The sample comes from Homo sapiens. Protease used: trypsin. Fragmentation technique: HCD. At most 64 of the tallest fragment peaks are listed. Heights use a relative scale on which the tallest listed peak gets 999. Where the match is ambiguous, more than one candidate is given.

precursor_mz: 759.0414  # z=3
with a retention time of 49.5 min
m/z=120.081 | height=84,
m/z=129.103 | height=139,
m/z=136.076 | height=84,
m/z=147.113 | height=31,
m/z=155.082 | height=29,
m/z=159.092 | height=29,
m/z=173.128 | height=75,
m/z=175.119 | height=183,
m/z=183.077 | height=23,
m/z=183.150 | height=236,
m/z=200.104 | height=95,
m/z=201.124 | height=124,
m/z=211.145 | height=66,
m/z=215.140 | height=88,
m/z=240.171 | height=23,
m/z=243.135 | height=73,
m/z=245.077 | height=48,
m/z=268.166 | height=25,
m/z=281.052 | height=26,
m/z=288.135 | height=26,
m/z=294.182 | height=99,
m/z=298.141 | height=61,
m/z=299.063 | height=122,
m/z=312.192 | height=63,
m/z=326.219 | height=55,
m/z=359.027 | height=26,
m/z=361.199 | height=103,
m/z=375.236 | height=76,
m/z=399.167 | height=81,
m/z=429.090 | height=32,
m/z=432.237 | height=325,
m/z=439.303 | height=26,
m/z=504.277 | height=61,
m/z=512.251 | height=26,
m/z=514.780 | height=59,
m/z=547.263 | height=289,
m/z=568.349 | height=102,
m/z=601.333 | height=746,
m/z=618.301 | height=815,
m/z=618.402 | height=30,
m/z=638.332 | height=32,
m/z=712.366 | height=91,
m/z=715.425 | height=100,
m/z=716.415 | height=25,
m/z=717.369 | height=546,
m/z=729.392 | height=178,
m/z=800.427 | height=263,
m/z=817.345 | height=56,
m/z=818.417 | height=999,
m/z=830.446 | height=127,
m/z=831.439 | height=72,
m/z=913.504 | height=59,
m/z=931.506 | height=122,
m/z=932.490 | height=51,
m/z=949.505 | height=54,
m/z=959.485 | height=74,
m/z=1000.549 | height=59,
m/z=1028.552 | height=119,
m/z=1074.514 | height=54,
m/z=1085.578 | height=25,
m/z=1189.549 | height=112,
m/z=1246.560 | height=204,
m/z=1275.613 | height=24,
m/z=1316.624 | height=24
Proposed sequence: (+42.01)-GVKIEFDEDDGPITVADAWR
How sure: 90%
PTMs: acetylation on the N-terminus
Molecular formula: C101H151N25O35
Error: +9.6 ppm
Share of listed intensity explained: 57%
Backbone bonds with an ion: 10 of 19
Neutral mass: 2274.102 Da
Residues the ladder does not order: G1-D10
Peak annotations:
m/z=120.081 | height=84 | id=immonium F,
m/z=129.103 | height=139 | id=?,
m/z=136.076 | height=84 | id=?,
m/z=147.113 | height=31 | id=?,
m/z=155.082 | height=29 | id=internal-GP,
m/z=159.092 | height=29 | id=immonium W,
m/z=173.128 | height=75 | id=internal-TV-CO,
m/z=175.119 | height=183 | id=y1,
m/z=183.077 | height=23 | id=?,
m/z=183.150 | height=236 | id=internal-PI-CO,
m/z=200.104 | height=95 | id=?,
m/z=201.124 | height=124 | id=internal-TV,
m/z=211.145 | height=66 | id=internal-PI,
m/z=215.140 | height=88 | id=internal-IT,
m/z=240.171 | height=23 | id=?,
m/z=243.135 | height=73 | id=internal-IE,
m/z=245.077 | height=48 | id=internal-DE,
m/z=268.166 | height=25 | id=internal-GPI,
m/z=281.052 | height=26 | id=?,
m/z=288.135 | height=26 | id=?,
m/z=294.182 | height=99 | id=internal-PIT-H2O,
m/z=298.141 | height=61 | id=?,
m/z=299.063 | height=122 | id=?,
m/z=312.192 | height=63 | id=internal-PIT,
m/z=326.219 | height=55 | id=?,
m/z=359.027 | height=26 | id=?,
m/z=361.199 | height=103 | id=y2,
m/z=375.236 | height=76 | id=?,
m/z=399.167 | height=81 | id=?,
m/z=429.090 | height=32 | id=?,
m/z=432.237 | height=325 | id=y3,
m/z=439.303 | height=26 | id=?,
m/z=504.277 | height=61 | id=?,
m/z=512.251 | height=26 | id=?,
m/z=514.780 | height=59 | id=y9++,
m/z=547.263 | height=289 | id=y4,
m/z=568.349 | height=102 | id=?,
m/z=601.333 | height=746 | id=?,
m/z=618.301 | height=815 | id=y5,
m/z=618.402 | height=30 | id=?,
m/z=638.332 | height=32 | id=?,
m/z=712.366 | height=91 | id=?,
m/z=715.425 | height=100 | id=?,
m/z=716.415 | height=25 | id=?,
m/z=717.369 | height=546 | id=y6,
m/z=729.392 | height=178 | id=?,
m/z=800.427 | height=263 | id=?,
m/z=817.345 | height=56 | id=?,
m/z=818.417 | height=999 | id=y7,
m/z=830.446 | height=127 | id=?,
m/z=831.439 | height=72 | id=?,
m/z=913.504 | height=59 | id=?,
m/z=931.506 | height=122 | id=y8,
m/z=932.490 | height=51 | id=?,
m/z=949.505 | height=54 | id=?,
m/z=959.485 | height=74 | id=?,
m/z=1000.549 | height=59 | id=?,
m/z=1028.552 | height=119 | id=y9,
m/z=1074.514 | height=54 | id=?,
m/z=1085.578 | height=25 | id=y10,
m/z=1189.549 | height=112 | id=?,
m/z=1246.560 | height=204 | id=?,
m/z=1275.613 | height=24 | id=?,
m/z=1316.624 | height=24 | id=?